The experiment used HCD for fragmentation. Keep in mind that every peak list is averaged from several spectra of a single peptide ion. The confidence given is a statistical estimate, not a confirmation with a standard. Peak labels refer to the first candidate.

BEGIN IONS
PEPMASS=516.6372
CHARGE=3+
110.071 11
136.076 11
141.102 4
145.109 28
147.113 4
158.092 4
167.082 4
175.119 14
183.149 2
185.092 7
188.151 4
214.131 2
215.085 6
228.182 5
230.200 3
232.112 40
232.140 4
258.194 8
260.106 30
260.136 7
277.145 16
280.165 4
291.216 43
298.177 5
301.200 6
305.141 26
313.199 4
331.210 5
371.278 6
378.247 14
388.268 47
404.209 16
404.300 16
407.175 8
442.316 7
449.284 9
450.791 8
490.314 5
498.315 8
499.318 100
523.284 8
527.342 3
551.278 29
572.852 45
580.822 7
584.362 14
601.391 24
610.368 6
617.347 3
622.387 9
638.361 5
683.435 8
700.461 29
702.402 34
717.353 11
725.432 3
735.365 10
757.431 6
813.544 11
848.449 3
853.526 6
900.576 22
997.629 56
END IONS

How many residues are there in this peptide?
It has 11 residues.

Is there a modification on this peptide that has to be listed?
Yes, list an iTRAQ 4-plex tag on the N-terminus, carbamidomethylation on C1 and an iTRAQ 4-plex tag on K11.

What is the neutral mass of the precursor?
The value is 1546.890 Da, the product of (m/z − 1.00728) and 3.

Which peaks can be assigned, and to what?
- 291.216: y1 +K[iTRAQ4plex]
- 388.268: y2 +P
- 601.391: y4 +GR
- 301.200: y4^2+
- 700.461: y5 +V
- 813.544: y6 +I
- 900.576: y7 +S
- 450.791: y7^2+
- 997.629: y8 +P
- 499.318: y8^2+
- 572.852: y9^2+ +F
- 622.387: y10^2+ +V
- 305.141: b1 +[iTRAQ4plex]-C[Carbamidomethyl]
- 404.209: b2 +V
- 551.278: b3 +F
- 735.365: b5 +PS
- 848.449: b6 +I
- 580.822: b9^2+ +VGR
- 527.342: y3-17
- 584.362: y4-17
- 683.435: y5-17
- 490.314: y8-18^2+
- 717.353: b5-18
- 277.145: a1
- 523.284: a3
- 167.082: internal-PS-18
- 185.092: internal-PS
- 214.131: internal-GR
- 280.165: internal-PSI-18
- 298.177: internal-PSI
- 313.199: internal-VGR
- 610.368: internal-PSIVGR
- 145.109: whole tag

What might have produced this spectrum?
{"[iTRAQ4plex]-C[Carbamidomethyl]VFPSIVGRPK[iTRAQ4plex]": "99%"}

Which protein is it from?
Actin-2 (ACT2, Q8ILW9), residues 29 to 39.

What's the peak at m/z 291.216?
The peak at m/z 291.216 comes from y1, that is, the last residue (K), charge 1+.

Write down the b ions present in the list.
b1, b2, b3, b5, b6 and b9.